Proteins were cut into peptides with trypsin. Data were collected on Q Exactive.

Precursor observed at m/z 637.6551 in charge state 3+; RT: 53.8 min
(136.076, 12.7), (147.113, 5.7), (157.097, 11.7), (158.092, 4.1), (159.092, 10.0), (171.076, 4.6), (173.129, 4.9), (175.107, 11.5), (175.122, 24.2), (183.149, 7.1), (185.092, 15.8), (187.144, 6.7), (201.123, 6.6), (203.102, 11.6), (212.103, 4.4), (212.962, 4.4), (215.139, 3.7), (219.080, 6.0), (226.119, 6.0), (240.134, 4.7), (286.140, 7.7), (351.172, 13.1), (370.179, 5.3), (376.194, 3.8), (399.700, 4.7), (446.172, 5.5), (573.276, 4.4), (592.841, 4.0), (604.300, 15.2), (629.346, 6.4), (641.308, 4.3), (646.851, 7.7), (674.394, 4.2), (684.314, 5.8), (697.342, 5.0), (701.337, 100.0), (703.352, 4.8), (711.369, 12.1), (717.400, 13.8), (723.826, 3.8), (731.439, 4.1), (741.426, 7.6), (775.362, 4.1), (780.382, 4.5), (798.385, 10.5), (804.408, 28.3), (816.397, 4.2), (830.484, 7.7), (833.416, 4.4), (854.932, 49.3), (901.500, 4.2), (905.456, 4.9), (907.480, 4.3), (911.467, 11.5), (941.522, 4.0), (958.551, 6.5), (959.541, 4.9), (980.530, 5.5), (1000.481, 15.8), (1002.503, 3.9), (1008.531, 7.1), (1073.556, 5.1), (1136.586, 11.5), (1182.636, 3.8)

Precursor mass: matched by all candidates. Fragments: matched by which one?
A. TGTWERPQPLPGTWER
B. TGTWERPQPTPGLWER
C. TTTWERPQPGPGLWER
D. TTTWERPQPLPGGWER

D - TTTWERPQPLPGGWER. Matches among the b and y ions: 4 for A, 4 for B, 11 for C and 13 for D.

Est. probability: 0.98
Assignments:
158.092  y1-NH3
159.092  imm(W)
175.107  a2
175.122  y1
185.092  b2-H2O
203.102  b2
212.103  int(PGG)
226.119  int(PQ)
286.140  b3-H2O
351.172  y6^2
573.276  int(TWER)
646.851  y11^2
684.314  y6-NH3
701.337  y6
711.369  b13^2
775.362  b6
804.408  b14^2
854.932  y14^2
905.456  y15^2
911.467  y8
1000.481  b8
1136.586  y10